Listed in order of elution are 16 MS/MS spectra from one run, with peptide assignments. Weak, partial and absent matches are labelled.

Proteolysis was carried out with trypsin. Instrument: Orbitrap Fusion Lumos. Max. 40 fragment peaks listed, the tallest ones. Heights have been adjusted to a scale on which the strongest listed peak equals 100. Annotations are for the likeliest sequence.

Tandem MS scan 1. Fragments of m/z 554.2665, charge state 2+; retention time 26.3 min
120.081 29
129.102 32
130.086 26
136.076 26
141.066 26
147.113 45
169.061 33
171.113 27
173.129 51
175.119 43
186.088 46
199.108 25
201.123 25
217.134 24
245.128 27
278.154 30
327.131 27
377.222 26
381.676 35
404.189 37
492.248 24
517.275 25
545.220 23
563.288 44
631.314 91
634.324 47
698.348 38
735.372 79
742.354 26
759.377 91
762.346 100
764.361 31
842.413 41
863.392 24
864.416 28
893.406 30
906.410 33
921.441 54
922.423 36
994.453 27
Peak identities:
ion	m/z
y(1) +K	147.113
y(2) +M	278.154
y(3) +V	377.222
y(4) +D	492.248
y(5) +A	563.288
y(6) +A	634.324
y(7) +T	735.372
y(8) +E	864.416
y(9) +G	921.441
b(2) +AN	186.088
y(1)-H2O	129.102
y(1)-NH3	130.086
b(2)-NH3	169.061
Best hit: ANGETAADVMK picked at isotope +1 (high, 99%)
Elemental formula: C44H75N13O18S; Bond coverage: 9 of 10

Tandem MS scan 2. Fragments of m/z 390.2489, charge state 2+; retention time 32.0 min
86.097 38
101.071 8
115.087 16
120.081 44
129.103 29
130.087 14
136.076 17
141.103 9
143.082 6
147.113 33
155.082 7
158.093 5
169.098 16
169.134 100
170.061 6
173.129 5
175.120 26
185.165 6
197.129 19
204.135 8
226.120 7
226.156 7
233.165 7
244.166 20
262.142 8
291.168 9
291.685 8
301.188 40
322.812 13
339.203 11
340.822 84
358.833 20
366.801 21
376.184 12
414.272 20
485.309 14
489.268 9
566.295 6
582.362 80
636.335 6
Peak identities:
ion	m/z
y(1) +K	147.113
b(4)	414.272
b(5) +A	485.309
y(1)-H2O	129.103
y(1)-NH3	130.087
b(2)-H2O	197.129
imm. L/I	86.097
imm. F	120.081
Best hit: TLKAAFK picked at isotope +1 (medium, 70%) / PAPVVAPK picked at isotope +1 (very low, 15%)
The evidence is split between these peptides.

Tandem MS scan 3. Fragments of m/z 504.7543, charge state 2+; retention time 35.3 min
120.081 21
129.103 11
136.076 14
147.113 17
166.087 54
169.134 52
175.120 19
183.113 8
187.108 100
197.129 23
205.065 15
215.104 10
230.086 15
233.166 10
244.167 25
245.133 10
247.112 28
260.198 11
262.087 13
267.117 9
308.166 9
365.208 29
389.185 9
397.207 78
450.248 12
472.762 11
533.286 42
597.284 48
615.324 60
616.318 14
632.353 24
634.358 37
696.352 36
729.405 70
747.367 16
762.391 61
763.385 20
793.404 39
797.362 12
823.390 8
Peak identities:
ion	m/z
y(1) +R	175.120
y(3) +QF	450.248
y(4) +M(ox)	597.284
y(5) +V	696.352
y(6) +P	793.404
y(6)^2	397.207
b(2) +DV	215.104
y(4)-CH4SO	533.286
y(5)-CH4SO	632.353
y(6)-CH4SO	729.405
y(6)-CH4SO^2	365.208
a(2)	187.108
imm. F	120.081
Best hit: DVPVM(ox)QFR picked at isotope +1 (high, 99%)
Elemental formula: C44H70N12O13S; Bond coverage: 5 of 7

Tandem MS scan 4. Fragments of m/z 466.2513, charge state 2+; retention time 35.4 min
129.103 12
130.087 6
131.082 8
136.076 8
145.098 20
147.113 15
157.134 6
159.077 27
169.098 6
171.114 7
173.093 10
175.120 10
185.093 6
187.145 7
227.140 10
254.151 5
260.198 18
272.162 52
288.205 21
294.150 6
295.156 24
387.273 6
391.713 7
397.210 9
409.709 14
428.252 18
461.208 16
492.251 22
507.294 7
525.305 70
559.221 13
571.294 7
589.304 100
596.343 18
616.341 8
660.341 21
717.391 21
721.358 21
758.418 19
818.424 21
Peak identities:
ion	m/z
y(1) +K	147.113
y(2) +M(ox)	294.150
y(4) +PT	492.251
y(5) +P	589.304
y(5)^2	295.156
y(6) +A	660.341
b(2) +SA	159.077
b(3) +L	272.162
y(1)-H2O	129.103
y(1)-NH3	130.087
y(4)-CH4SO	428.252
y(5)-CH4SO	525.305
y(5)-H2O	571.294
y(6)-CH4SO	596.343
b(3)-H2O	254.151
a(2)	131.082
int. AP	169.098
Best hit: SALAPPTM(ox)K (high, 99%)
Elemental formula: C40H70N10O13S; Bond coverage: 6 of 8; Specificity: one end was not made by the enzyme

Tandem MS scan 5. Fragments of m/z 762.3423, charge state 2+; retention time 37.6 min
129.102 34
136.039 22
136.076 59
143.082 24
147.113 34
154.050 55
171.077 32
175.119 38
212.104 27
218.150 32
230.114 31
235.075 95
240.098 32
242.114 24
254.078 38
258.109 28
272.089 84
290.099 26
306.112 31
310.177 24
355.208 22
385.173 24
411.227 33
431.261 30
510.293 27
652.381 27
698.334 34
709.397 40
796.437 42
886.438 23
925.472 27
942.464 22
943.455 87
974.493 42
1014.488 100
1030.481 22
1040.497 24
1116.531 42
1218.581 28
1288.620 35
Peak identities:
ion	m/z
y(1) +K	147.113
y(2) +A	218.150
y(4) +NV	431.261
y(8)	942.464
y(10) +SS	1116.531
y(12) +AT	1288.620
b(2) +SM(ox)	235.075
b(3) +A	306.112
y(1)-H2O	129.102
b(2)-CH4SO	171.077
b(3)-CH4SO	242.114
imm. Y	136.076
Best hit: SM(ox)ATSSSNYFNVAK picked at isotope +1 (low, 45%) / SM(ox)ATSSSN(deam)YFNVAK (low, 40%)
The 1 Da shift has two readings: isotope or deamidation.

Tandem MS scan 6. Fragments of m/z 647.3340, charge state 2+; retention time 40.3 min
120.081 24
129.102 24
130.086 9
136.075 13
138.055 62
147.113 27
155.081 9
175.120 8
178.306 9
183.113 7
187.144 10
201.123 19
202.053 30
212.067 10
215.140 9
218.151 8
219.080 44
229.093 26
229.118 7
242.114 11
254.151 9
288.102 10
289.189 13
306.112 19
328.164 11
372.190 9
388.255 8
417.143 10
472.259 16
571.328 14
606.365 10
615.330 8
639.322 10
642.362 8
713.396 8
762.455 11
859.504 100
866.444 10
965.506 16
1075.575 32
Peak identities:
ion	m/z
y(1) +K	147.113
y(2) +A	218.151
y(3) +A	289.189
y(4) +V	388.255
y(6) +AF	606.365
y(8) +GV	762.455
y(9) +P	859.504
y(11) +SE	1075.575
b(2) +AM(ox)	219.080
b(3) +S	306.112
y(1)-H2O	129.102
y(1)-NH3	130.086
y(2)-NH3	201.123
b(2)-CH4SO	155.081
b(3)-CH4SO	242.114
b(3)-H2O	288.102
b(4)-H2O	417.143
precursor-CH4SO^2	615.330
int. PGV	254.151
int. PGVAF	472.259
int. PGVAFV	571.328
imm. F	120.081
Best hit: AM(ox)SEPGVAFVAAK (high, 99%)
Elemental formula: C57H92N14O18S; Bond coverage: 9 of 12; Specificity: one end was not made by the enzyme

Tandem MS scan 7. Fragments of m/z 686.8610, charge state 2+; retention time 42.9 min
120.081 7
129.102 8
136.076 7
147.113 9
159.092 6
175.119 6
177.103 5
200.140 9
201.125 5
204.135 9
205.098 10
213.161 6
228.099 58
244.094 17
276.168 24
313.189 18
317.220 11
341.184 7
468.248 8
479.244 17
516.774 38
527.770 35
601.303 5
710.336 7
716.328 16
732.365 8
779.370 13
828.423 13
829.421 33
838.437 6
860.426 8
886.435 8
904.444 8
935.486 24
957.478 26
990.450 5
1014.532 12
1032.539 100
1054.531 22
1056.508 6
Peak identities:
ion	m/z
y(1) +R	175.119
y(2) +T	276.168
y(6)	732.365
y(8) +GA	860.426
y(9) +P	957.478
y(9)^2	479.244
y(10) +P	1054.531
y(10)^2	527.770
b(2) +GF	205.098
a(2)	177.103
imm. F	120.081
Best hit: GFLPPGAVNQDTR picked at isotope +1 (high, 99%)
Elemental formula: C60H94N18O19; Bond coverage: 7 of 12

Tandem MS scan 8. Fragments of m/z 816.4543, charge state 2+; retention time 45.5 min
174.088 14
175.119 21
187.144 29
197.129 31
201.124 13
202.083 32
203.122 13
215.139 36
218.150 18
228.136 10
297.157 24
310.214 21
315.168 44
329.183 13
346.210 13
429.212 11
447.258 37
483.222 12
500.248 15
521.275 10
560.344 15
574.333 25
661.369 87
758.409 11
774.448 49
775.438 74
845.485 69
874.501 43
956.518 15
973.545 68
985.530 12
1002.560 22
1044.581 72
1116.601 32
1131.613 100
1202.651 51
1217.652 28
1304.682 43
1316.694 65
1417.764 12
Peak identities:
ion	m/z
y(1) +R	175.119
y(6)	574.333
y(7) +S	661.369
y(8) +I	774.448
y(9) +A	845.485
y(10) +Q	973.545
y(11) +A	1044.581
y(12) +S	1131.613
y(10)-NH3	956.518
int. AISG	329.183
Best hit: NGLNVSAQAISGTGALR picked at isotope +3 (medium, 80%) / N(deam)GLNVSAQAISGTGALR picked at isotope +2 (very low, 15%)
The 1 Da shift has two readings: isotope or deamidation.

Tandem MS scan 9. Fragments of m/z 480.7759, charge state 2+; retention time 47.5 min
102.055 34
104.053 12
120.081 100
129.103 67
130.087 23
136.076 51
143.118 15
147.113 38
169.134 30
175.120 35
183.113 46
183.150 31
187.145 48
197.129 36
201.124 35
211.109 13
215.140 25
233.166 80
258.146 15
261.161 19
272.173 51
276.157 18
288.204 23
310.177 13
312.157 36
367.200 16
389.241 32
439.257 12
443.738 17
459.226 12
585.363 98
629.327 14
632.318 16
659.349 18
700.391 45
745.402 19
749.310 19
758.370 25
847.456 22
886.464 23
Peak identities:
ion	m/z
y(1) +K	147.113
y(2) +E	276.157
y(3) +L	389.241
b(2) +VP	197.129
b(3) +D	312.157
b(4) +F	459.226
y(1)-H2O	129.103
y(1)-NH3	130.087
y(2)-H2O	258.146
a(2)	169.134
imm. E	102.055
imm. F	120.081
Best hit: VPDFILEK (fairly high, 85%)
Elemental formula: C46H73N9O13; Bond coverage: 6 of 7

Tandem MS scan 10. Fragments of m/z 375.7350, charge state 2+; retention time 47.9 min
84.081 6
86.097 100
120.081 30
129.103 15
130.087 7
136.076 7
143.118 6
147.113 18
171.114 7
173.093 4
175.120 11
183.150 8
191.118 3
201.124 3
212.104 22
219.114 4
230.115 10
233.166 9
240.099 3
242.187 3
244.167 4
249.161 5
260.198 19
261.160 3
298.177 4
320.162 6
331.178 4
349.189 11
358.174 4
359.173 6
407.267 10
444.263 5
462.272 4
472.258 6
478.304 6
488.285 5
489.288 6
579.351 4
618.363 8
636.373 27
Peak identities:
ion	m/z
y(1) +K	147.113
y(3) +LF	407.267
y(4) +A	478.304
y(5) +T	579.351
y(6) +G	636.373
b(2) +LG	171.114
y(1)-H2O	129.103
y(1)-NH3	130.087
y(6)-H2O	618.363
a(2)	143.118
a(3)	244.167
int. TA	173.093
int. GTA-H2O	212.104
int. GTA	230.115
int. LF-CO	233.166
int. LF	261.160
imm. K-NH3	84.081
imm. L/I	86.097
imm. F	120.081
Best hit: LGTALFK picked at isotope +1 (fairly high, 85%) / LGTAFLK picked at isotope +1 (very low, 15%)
These differ by one swap of neighbours.
Elemental formula: C36H60N8O9; Bond coverage: 5 of 6

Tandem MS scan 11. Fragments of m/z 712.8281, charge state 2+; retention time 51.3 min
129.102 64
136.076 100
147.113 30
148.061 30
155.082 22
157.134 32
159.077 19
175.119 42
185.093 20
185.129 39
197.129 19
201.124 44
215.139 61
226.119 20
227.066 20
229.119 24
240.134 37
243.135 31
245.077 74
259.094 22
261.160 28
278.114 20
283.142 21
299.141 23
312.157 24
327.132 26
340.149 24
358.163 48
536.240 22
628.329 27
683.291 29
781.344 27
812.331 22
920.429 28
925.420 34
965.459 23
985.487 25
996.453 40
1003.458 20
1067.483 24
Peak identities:
ion	m/z
y(1) +E	148.061
y(5)	683.291
y(6) +E	812.331
y(7) +L	925.420
y(8) +A	996.453
y(9) +A	1067.483
b(2) +ED	245.077
b(3) +L	358.163
b(9)	985.487
y(2)-H2O	259.094
b(2)-H2O	227.066
b(3)-H2O	340.149
int. EKDY	536.240
imm. Y	136.076
Best hit: EDLAALEKDYEE (high, 99%)
Elemental formula: C61H93N13O26; Bond coverage: 8 of 11; Specificity: one end was not made by the enzyme

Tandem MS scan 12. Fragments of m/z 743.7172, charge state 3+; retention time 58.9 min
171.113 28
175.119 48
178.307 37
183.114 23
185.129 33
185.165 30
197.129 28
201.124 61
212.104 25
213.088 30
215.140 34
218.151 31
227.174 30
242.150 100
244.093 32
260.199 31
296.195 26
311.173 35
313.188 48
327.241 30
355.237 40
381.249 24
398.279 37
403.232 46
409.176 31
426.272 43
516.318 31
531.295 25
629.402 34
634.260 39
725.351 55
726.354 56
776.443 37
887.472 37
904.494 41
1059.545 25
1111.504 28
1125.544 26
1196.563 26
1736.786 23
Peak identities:
ion	m/z
y(2) +AK	218.151
y(4) +NA	403.232
y(5) +L	516.318
y(6) +L	629.402
y(7) +M(ox)	776.443
y(8) +Q	904.494
b(2) +LG	171.113
b(3) +A	242.150
b(4) +L	355.237
b(5) +A	426.272
b(12)	1125.544
y(2)-NH3	201.124
y(8)-NH3	887.472
a(4)	327.241
a(5)	398.279
int. AL	185.129
int. PD	213.088
int. LL	227.174
int. GALA	313.188
Best hit: LGALALGPDDSDAQQM(ox)LLNAAK picked at isotope +1 (high, 98%)
Elemental formula: C94H158N26O34S; Bond coverage: 11 of 21

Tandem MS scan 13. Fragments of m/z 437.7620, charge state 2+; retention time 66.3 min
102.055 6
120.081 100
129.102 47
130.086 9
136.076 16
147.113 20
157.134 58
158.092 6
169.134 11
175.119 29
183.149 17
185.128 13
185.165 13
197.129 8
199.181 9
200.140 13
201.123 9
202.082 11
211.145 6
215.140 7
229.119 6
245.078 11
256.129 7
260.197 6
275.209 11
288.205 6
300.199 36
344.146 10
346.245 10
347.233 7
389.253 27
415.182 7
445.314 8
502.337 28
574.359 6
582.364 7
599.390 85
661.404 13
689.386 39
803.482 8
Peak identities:
ion	m/z
y(1) +K	147.113
y(3) +KA	346.245
y(5) +DL	574.359
y(6) +D	689.386
b(2) +AL	185.128
b(4) +DD	415.182
y(1)-H2O	129.102
y(1)-NH3	130.086
y(2)-H2O	200.140
y(2)-NH3	201.123
a(2)	157.134
int. LDD	344.146
Best hit: ALDDLKAK picked at isotope +1 (high, 99%)
Elemental formula: C38H68N10O13; Bond coverage: 5 of 7

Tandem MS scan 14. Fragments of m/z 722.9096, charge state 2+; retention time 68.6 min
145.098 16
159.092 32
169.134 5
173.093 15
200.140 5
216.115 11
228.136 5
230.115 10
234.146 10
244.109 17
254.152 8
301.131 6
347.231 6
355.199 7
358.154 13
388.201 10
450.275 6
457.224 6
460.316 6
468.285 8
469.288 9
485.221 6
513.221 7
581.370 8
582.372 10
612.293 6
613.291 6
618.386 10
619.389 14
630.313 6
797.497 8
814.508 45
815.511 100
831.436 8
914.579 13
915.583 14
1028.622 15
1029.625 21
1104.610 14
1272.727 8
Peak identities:
ion	m/z
y(7)	815.511
y(8) +V	914.579
y(9) +N	1028.622
b(2) +TA	173.093
b(3) +G	230.115
a(2)	145.098
imm. W	159.092
y(8)+i	915.583
y(9)+i	1029.625
Best hit: TAGWNVPIGFLLR picked at isotope +1 (fairly high, 85%)
Elemental formula: C69H106N18O16; Bond coverage: 5 of 12

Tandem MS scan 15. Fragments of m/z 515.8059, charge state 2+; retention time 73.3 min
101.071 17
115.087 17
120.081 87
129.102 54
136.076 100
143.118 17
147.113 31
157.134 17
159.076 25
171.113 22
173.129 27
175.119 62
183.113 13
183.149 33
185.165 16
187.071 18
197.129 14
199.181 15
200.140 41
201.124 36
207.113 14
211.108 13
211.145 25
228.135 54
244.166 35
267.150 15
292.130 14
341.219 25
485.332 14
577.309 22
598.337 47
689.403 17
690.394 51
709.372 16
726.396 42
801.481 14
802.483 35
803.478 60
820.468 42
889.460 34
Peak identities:
ion	m/z
y(1) +K	147.113
y(9)	801.481
y(1)-H2O	129.102
b(2)-H2O	211.108
a(2)	201.124
y(9)+i	802.483
Best hit: VELVIGASGGK picked at isotope +1 (low, 45%) / NLILSAFPR (very low, 25%)
The evidence is split between these peptides.

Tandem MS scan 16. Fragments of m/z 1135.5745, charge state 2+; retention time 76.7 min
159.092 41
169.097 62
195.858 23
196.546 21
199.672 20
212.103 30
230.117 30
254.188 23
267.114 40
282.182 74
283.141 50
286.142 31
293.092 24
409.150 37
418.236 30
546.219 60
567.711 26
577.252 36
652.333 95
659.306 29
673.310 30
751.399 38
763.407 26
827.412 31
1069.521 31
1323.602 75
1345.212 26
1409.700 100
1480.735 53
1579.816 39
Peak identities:
ion	m/z
y(4)	418.236
y(6) +SF	652.333
y(7) +V	751.399
y(13)	1409.700
y(14) +A	1480.735
y(15) +V	1579.816
b(3) +YMN	409.150
b(5) +PA	577.252
b(6)-NH3	673.310
a(2)	267.114
int. PA	169.097
int. NP	212.103
int. PAI	282.182
int. NPA	283.141
int. PDAFD	546.219
int. PDAFDI	659.306
Best hit: YMNPAIVAPDAFDIVSFGVDK picked at isotope +1 (fairly high, 90%)
Elemental formula: C105H157N23O31S; Bond coverage: 8 of 20